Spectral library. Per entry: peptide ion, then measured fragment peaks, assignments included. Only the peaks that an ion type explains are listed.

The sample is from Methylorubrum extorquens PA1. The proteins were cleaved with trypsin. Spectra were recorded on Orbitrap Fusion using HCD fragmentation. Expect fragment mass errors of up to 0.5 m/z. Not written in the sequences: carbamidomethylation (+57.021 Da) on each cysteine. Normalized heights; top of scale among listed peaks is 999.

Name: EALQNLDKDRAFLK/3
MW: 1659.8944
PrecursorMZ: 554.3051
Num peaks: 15
129.19 289 y1-H2O
173.04 256 a2
183.11 80 b2-H2O
200.99 221 b2
243.27 81 y2-NH3
296.21 92 b3-H2O
414.27 541 a4
439.56 142 y7^2+
548.41 999 p-H2O^3+
610.38 324 y10^2+
627.77 146 b11^2+
674.40 206 y11^2+
730.85 200 y12^2+
749.59 158 y6 or b13-NH3^2+
992.56 83 y8
Conf.: 0.99

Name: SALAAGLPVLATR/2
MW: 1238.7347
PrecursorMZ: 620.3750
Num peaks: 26
131.12 91 a2
157.10 80 y1-H2O
159.12 173 b2
175.23 72 y1
254.20 39 b3-H2O
272.10 335 b3
276.19 44 y2
325.09 119 b4-H2O
343.09 153 b4
347.34 55 y3
386.38 51 a5
396.29 70 b5-H2O
414.16 67 b5
453.23 201 b6-H2O
471.21 125 b6
566.30 52 b7-H2O
584.28 83 b7
656.40 999 y6
657.52 270 y6 13C
769.58 108 y7
826.62 649 y8
827.42 126 y8 13C
897.60 378 y9
898.66 112 y9 13C
968.72 196 y10
969.65 49 y10 13C
Conf.: 0.99